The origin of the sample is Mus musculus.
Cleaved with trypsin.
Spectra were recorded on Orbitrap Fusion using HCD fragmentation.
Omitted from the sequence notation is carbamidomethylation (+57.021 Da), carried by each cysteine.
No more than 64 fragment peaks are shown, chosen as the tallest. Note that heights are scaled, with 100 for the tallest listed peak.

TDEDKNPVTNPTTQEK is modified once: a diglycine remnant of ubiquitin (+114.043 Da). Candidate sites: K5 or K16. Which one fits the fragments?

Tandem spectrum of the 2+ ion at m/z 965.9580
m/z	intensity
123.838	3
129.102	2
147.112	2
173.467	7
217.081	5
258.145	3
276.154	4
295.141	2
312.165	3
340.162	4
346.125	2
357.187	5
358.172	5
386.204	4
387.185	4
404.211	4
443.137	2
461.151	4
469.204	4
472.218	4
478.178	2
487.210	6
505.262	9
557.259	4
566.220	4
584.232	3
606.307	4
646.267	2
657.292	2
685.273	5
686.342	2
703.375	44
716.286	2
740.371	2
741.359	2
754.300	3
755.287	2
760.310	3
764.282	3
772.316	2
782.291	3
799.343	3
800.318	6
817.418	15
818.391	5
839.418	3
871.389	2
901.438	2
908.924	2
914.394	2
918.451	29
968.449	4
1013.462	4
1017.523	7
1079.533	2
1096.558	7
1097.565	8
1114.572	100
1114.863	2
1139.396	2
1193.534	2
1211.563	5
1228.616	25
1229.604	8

It is K5, and not K16, that fits y6 at 703.375, y8 at 918.451 and y10 at 1114.572. The location is K5: TDEDK[GG]NPVTNPTTQEK.

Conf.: high, 90%
Annotated peaks: 129.102 (y1-H2O), 147.112 (y1), 217.081 (b2), 258.145 (y2-H2O), 276.154 (y2), 346.125 (b3), 357.187 (internal-K[GG]N), 358.172 (internal-DK[GG]), 386.204 (y3-H2O), 387.185 (y3-NH3), 404.211 (y3), 443.137 (b4-H2O), 461.151 (b4), 472.218 (internal-DK[GG]N), 505.262 (y4), 557.259 (internal-PTTQE), 606.307 (y5), 685.273 (b5-H2O), 686.342 (y6-NH3), 703.375 (y6), 800.318 (b6-NH3), 817.418 (y7), 901.438 (y8-NH3), 914.394 (b7), 918.451 (y8), 1013.462 (b8), 1017.523 (y9), 1096.558 (y10-H2O), 1097.565 (y10-NH3), 1114.572 (y10), 1228.616 (y11)